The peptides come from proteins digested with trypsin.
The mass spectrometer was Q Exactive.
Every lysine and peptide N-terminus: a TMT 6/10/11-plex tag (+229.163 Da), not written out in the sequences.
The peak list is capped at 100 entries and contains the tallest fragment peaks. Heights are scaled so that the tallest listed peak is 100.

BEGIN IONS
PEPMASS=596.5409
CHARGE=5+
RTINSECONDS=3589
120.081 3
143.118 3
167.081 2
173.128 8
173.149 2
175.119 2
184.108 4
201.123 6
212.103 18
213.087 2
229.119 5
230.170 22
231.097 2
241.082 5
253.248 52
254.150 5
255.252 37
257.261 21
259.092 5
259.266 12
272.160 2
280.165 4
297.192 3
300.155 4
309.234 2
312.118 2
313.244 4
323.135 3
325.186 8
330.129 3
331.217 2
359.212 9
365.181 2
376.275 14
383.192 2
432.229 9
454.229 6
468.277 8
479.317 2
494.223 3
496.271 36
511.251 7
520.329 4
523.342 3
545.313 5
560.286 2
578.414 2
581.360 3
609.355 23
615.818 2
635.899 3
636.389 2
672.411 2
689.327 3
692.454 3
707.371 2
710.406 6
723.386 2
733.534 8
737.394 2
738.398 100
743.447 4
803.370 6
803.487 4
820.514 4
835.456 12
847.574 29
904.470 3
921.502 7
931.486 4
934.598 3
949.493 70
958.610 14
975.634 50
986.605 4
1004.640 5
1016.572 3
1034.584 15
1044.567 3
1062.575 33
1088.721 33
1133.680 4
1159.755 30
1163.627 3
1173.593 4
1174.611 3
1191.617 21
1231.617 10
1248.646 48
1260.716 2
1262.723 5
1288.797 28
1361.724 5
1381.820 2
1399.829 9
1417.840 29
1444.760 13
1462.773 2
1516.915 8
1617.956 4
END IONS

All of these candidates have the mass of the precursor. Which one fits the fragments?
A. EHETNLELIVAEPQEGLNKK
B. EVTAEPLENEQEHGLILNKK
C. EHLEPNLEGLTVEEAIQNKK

C: EHLEPNLEGLTVEEAIQNKK. Compare the matched b and y ions: 5 for A, 4 for B and 21 for C.

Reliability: 99%
Peaks accounted for: {"173.13": "int(TV-28)", "184.11": "int(PN-28)", "201.12": "int(TV)", "212.10": "int(PN)", "229.12": "int(VE)", "230.17": "cleaved tag", "231.10": "int(EE-28)", "241.08": "int(EE-18)", "254.15": "int(GLT-18)", "259.09": "int(EE)", "272.16": "int(GLT)", "300.16": "int(LEG)", "312.12": "int(EEA-18)", "325.19": "int(PNL)", "330.13": "int(EEA)", "331.22": "a1", "359.21": "b1", "376.28": "y1", "454.23": "int(LEPN)", "468.28": "a2", "496.27": "b2", "511.25": "int(PNLEG)", "581.36": "a3", "609.36": "b3", "615.82": "b9-18(2+)", "635.90": "y7-18(2+)", "636.39": "y7-17(2+)", "710.41": "a4", "733.53": "y2", "738.40": "b4", "835.46": "b5", "847.57": "y3", "921.50": "a6", "931.49": "b6-18", "949.49": "b6", "958.61": "y4-17", "975.63": "y4", "1034.58": "a7", "1044.57": "b7-18", "1062.58": "b7", "1088.72": "y5", "1159.76": "y6", "1163.63": "a8", "1191.62": "b8", "1231.62": "b9-17", "1248.65": "b9", "1288.80": "y7", "1361.72": "b10", "1399.83": "y8-18", "1417.84": "y8", "1444.76": "b11-18", "1462.77": "b11", "1516.92": "y9", "1617.96": "y10"}